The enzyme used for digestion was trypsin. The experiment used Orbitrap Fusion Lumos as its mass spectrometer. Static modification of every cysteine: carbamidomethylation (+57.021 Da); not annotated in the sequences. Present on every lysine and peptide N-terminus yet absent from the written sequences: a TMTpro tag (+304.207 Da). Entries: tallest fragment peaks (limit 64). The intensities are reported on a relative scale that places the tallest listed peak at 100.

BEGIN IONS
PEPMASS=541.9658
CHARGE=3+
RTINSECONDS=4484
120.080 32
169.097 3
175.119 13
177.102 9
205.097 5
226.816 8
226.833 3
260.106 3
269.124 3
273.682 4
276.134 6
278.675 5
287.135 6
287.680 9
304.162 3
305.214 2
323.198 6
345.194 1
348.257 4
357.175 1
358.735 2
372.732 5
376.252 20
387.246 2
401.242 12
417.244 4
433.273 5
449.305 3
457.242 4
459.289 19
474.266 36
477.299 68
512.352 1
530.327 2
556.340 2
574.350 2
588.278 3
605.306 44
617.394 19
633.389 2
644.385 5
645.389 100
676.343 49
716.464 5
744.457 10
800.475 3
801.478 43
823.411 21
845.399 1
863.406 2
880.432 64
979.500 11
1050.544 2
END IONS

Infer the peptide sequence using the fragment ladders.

The precursor at m/z 541.9658, charge 3+, has a neutral mass of 1622.876 Da.

y series, C-terminal end first, starting from the mass of water plus a proton (19.018):
y1 175.119: +156.101 = R
y2 304.162: +129.043 = E
y3 417.244: +113.082 = L/I
y4 474.266: +57.022 = G
y5 605.306: +131.040 = M
y6 676.343: +71.037 = A
y7 823.411: +147.068 = F
y8 880.432: +57.021 = G
y9 979.500: +99.068 = V
y10 1050.544: +71.044 = A
Remainder from the last y ion to MH+: 573.34 = an unresolved gap

The b ladder begins at 1.007 (a proton) and is read from the N-terminus:
b1 376.252: +375.245 = A with the terminal +304.21
b2 477.299: +101.047 = T
b3 574.350: +97.051 = P
b4 645.389: +71.039 = A
b5 744.457: +99.068 = V
b6 801.478: +57.021 = G

The matching sequence is ATPAVGFAMGLER, which has a calculated mass of 1622.878 Da. Telling L from I takes more than these masses.

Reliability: high, 99%
Identified fragments: 175.119 is y(1); 304.162 is y(2); 417.244 is y(3); 474.266 is y(4); 605.306 is y(5); 676.343 is y(6); 823.411 is y(7); 880.432 is y(8); 979.500 is y(9); 1050.544 is y(10); 376.252 is b(1); 477.299 is b(2); 574.350 is b(3); 645.389 is b(4); 744.457 is b(5); 801.478 is b(6); 287.135 is y(2)-NH3; 457.242 is y(4)-NH3; 588.278 is y(5)-NH3; 863.406 is y(8)-NH3; 459.289 is b(2)-H2O; 556.340 is b(3)-H2O; 348.257 is a(1); 449.305 is a(2); 617.394 is a(4); 716.464 is a(5); 169.097 is PA internal; 177.102 is GF-CO internal; 205.097 is GF internal; 260.106 is AMG internal; 276.134 is GFA internal; 120.080 is imm F; 305.214 is intact tag